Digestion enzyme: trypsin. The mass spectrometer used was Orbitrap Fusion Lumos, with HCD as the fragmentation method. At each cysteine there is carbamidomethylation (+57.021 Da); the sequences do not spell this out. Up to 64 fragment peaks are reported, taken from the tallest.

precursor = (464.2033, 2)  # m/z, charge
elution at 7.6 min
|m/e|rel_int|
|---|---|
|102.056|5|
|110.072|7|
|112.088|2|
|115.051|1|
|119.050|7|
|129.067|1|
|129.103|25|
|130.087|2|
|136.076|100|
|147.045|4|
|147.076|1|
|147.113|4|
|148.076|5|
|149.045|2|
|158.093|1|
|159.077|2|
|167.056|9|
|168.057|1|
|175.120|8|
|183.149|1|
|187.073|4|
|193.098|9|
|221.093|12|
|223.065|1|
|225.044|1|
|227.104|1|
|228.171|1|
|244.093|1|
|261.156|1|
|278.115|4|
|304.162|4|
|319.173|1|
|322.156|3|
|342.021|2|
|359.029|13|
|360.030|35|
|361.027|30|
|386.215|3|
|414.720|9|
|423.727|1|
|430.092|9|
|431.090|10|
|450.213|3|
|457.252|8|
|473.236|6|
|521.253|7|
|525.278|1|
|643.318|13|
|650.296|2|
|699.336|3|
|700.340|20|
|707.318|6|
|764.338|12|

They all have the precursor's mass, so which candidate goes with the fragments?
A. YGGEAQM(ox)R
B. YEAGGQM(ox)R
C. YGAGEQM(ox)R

The answer is A, YGGEAQM(ox)R. For the b and y ions, the match counts are 9 for A, 4 for B and 6 for C.

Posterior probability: 0.99
Assignments: 102.056 (imm. E), 112.088 (imm. R-NH3), 136.076 (imm. Y), 158.093 (y1-NH3+), 175.120 (y1+), 193.098 (a2+), 221.093 (b2+), 244.093 (int(GGE)), 278.115 (b3+), 322.156 (y2+), 386.215 (y3-CH4SO+), 450.213 (y3+), 457.252 (y4-CH4SO+), 521.253 (y4+), 643.318 (y6-CH4SO+), 650.296 (y5+), 700.340 (y7-CH4SO+), 707.318 (y6+), 764.338 (y7+)